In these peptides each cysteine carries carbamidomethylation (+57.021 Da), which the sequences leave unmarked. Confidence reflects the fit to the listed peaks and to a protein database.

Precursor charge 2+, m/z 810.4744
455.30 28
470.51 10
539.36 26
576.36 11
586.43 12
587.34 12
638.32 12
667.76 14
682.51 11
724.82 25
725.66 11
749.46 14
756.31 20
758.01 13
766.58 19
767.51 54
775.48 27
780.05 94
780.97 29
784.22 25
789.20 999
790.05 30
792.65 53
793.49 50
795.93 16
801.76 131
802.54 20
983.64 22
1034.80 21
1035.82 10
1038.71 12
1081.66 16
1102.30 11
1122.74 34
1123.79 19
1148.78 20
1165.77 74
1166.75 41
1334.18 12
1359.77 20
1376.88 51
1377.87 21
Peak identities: y4 at 455.30, b5 at 539.36, b10 at 1034.80, b11 at 1165.77, b13 at 1376.88, p-H2O++ at 801.76, b10 M+1 at 1035.82, b11 M+1 at 1166.75, b13 M+1 at 1377.87
Plausible peptides:
1. IGRVLGPK(carb)GLMPNPK [outside chance, 30%]
2. (carb)-IGRVLGPKGLMPNPK [outside chance, 5%]
3. other [favoured, 65%]
Measured neutral mass: 1618.934 Da

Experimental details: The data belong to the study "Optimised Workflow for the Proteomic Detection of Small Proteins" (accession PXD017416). Taxon: Bacillus subtilis subsp. subtilis str. 168. Conditions of this sample: strain: 168 trp+; material: cells; extract: Lys-C digest; method: LTQ Orbitrap Elite, CID. The fragments were produced by CID. The fragment scans are low resolution (about ±0.5 m/z).